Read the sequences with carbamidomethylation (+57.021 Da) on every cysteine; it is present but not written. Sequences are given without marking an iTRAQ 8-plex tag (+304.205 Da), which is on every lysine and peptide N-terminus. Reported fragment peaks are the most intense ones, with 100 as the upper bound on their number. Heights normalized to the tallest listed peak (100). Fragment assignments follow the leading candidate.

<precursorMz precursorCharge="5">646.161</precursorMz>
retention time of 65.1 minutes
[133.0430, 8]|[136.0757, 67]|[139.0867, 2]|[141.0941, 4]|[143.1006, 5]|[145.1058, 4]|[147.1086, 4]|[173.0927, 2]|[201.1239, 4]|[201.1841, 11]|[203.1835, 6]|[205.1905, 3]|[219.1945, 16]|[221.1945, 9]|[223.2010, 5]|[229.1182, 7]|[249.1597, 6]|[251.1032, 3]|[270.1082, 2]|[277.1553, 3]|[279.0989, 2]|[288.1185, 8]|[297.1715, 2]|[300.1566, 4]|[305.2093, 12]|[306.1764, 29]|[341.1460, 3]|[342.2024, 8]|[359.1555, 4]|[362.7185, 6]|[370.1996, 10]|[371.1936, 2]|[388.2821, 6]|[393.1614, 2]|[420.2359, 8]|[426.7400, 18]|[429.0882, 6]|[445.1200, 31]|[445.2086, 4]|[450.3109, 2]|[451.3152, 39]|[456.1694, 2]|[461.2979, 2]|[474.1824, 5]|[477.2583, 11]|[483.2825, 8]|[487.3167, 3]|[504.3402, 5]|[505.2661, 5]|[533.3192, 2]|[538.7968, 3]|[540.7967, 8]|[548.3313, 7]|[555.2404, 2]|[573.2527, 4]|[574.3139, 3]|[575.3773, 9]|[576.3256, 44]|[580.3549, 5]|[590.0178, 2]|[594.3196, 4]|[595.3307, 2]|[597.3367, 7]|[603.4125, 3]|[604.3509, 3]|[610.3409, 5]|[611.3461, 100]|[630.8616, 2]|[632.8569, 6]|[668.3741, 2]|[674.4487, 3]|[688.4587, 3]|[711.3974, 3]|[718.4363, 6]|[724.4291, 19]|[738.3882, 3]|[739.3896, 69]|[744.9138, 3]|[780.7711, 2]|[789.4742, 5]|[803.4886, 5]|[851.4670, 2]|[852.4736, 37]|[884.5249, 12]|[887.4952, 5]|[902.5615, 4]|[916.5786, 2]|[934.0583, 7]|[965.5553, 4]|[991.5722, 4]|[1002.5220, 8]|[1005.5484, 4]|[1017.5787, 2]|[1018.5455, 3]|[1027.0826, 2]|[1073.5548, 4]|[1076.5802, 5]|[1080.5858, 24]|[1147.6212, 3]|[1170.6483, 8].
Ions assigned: 133.0430 = imm(C(cam)), 136.0757 = imm(Y), 173.0927 = internal AT, 201.1239 = internal LD-CO, 229.1182 = internal LD, 249.1597 = internal YI-CO, 251.1032 = internal DY-CO, 270.1082 = internal DAT-H2O, 277.1553 = internal YI, 279.0989 = internal DY, 288.1185 = internal DAT, 300.1566 = internal DLA, 305.2093 = intact tag, 306.1764 = y2(2+), 342.2024 = internal ILD, 359.1555 = internal DATA, 362.7185 = y3(2+), 371.1936 = internal DLAA, 420.2359 = b1, 451.3152 = y1, 477.2583 = b2, 504.3402 = internal AK, 505.2661 = internal YILD, 548.3313 = a3, 575.3773 = internal AAK, 576.3256 = b3, 594.3196 = y2-NH3, 595.3307 = y2-NH3 13C, 603.4125 = internal AKV, 611.3461 = y2, 674.4487 = internal AAKV, 688.4587 = internal LAAK, 711.3974 = a4, 718.4363 = internal AKVD, 724.4291 = y3, 739.3896 = b4, 852.4736 = b5, 884.5249 = b11(2+), 887.4952 = y4, 934.0583 = b12(2+), 965.5553 = b6, 991.5722 = b13(2+), 1002.5220 = y5, 1027.0826 = b14(2+), 1073.5548 = y6, 1080.5858 = b7, 1170.6483 = b17(2+)
Hits:
1) DGVYILDLAAKVDATADYICK (high)
PTMs: only the fixed ones; Calculated mass: 3225.7723 Da; Explained intensity: 70%; Bonds covered: 17 of 20; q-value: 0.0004; Protein match: ATP-citrate synthase (Acly, P16638); Residues: 210-230

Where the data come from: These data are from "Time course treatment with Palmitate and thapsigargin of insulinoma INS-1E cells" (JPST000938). Organism of origin: Rattus rattus. Recorded for this sample: material: INS-1E insulinoma cells; strain: INS-1E. Proteolytic enzyme: trypsin. Which instrument and fragmentation? LTQ Orbitrap Velos and HCD.